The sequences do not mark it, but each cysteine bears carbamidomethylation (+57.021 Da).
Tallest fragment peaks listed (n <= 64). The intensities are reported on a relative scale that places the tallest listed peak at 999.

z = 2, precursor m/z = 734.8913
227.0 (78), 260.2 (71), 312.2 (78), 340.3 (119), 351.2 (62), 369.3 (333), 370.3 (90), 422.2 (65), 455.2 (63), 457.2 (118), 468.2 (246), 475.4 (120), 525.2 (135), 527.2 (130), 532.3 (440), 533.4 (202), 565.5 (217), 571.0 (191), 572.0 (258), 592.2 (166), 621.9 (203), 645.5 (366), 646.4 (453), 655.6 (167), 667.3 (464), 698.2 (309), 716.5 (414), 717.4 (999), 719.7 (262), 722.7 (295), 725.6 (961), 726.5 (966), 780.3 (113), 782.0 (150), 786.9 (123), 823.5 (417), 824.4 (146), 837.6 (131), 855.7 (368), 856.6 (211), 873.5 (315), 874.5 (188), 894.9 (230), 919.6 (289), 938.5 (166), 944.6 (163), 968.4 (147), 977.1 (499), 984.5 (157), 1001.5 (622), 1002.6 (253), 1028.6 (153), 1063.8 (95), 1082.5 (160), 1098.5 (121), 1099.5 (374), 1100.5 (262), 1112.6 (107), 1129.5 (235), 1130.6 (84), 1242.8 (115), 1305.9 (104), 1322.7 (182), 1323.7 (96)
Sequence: (+26.02)-EALQGANLNGSQIK (90%)
PTMs: an acetaldehyde adduct on the N-terminus | Theoretical neutral mass: 1467.7682 Da | Mass error: -0.1 ppm | Explained intensity: 43% | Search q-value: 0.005 | Residues whose order the peaks leave open: E1-A2, N7-L8, S11-Q12
Fragment annotation: [(725.6, "precursor-H2O++"), (1001.5, "y10"), (646.4, "y6"), (532.3, "y5"), (823.5, "b8"), (873.5, "y8"), (919.6, "b9-H2O"), (1002.6, "y10 M+1"), (468.2, "b4"), (1129.5, "y11"), (565.5, "y11++"), (621.9, "y12++"), (533.4, "y5 M+1"), (874.5, "y8 M+1"), (1322.7, "b13"), (944.6, "y9"), (984.5, "y10-NH3"), (824.4, "b8 M+1"), (525.2, "b5"), (475.4, "y4"), (340.3, "b3"), (457.2, "y4-H2O"), (1242.8, "y12"), (1112.6, "y11-NH3"), (1323.7, "b13 M+1"), (1130.6, "y11 M+1"), (227.0, "b2"), (312.2, "a3"), (260.2, "y2")]

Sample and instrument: Sample species: Arabidopsis thaliana. The peptides result from digestion with trypsin. MS/MS acquired on LTQ Orbitrap Velos. Fragment m/z values are accurate only to about 0.5.